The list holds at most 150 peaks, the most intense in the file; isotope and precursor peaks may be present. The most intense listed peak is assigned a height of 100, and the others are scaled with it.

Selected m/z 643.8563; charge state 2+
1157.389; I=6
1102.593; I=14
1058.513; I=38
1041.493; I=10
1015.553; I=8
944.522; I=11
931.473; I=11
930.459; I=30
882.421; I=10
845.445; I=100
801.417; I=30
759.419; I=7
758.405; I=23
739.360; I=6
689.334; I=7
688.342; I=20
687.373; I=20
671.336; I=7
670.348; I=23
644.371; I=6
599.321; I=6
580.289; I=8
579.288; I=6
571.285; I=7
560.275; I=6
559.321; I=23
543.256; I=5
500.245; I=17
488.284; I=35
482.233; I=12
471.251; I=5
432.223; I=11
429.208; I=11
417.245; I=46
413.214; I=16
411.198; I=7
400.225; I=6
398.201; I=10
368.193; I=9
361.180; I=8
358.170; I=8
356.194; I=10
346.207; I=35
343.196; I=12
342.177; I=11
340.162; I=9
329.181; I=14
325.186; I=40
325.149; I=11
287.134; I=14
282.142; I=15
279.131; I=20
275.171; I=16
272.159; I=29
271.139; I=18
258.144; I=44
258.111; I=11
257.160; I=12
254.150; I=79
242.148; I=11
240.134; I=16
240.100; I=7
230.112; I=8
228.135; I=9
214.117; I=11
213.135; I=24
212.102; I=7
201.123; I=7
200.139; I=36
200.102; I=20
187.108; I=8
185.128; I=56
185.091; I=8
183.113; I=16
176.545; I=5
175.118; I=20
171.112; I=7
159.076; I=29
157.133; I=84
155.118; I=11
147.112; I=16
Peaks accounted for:
m/z 147.112: y1
m/z 275.171: y2
m/z 346.207: y3
m/z 417.245: y4
m/z 488.284: y5
m/z 559.321: y6
m/z 687.373: y7
m/z 758.405: y8
m/z 845.445: y9
m/z 944.522: y10
m/z 1015.553: y11
m/z 1102.593: y12
m/z 185.128: b2
m/z 272.159: b3
m/z 343.196: b4
m/z 257.160: y2-H2O
m/z 258.144: y2-NH3
m/z 329.181: y3-NH3
m/z 471.251: y5-NH3
m/z 670.348: y7-NH3
m/z 254.150: b3-H2O
m/z 325.186: b4-H2O
m/z 157.133: a2
m/z 159.076: internal SA
m/z 171.112: internal AV
m/z 183.113: internal LS-H2O
m/z 187.108: internal VS
m/z 200.102: internal AQ
m/z 201.123: internal LS
m/z 214.117: internal AAA
m/z 271.139: internal AQA
m/z 287.134: internal SAQ
m/z 342.177: internal AQAA
m/z 358.170: internal SAQA
Top hit: ALSAVSAQAAAAQK
How sure: secure
Modifications: none
Elemental formula: C54H95N17O19
Precursor mass error: -0.8 ppm
Share of listed intensity explained: 61%
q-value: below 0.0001
Protein: Transcription initiation factor TFIID subunit 4 (TAF4, O00268)
Species: Homo sapiens
Order taken from the database: A1-L2

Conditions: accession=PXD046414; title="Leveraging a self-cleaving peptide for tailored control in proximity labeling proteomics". Sample from Homo sapiens. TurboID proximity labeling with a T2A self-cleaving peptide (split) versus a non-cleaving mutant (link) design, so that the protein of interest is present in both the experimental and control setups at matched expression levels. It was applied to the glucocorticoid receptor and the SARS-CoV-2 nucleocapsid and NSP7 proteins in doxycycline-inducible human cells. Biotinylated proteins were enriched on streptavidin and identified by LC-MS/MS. Sample conditions: material: cells; extract: streptavidin pull-down of biotinylated proteins. Proteins were digested with trypsin. The mass spectrometer used for acquisition was Q Exactive HF. Charge deconvolution was applied to those fragments whose charge was readable.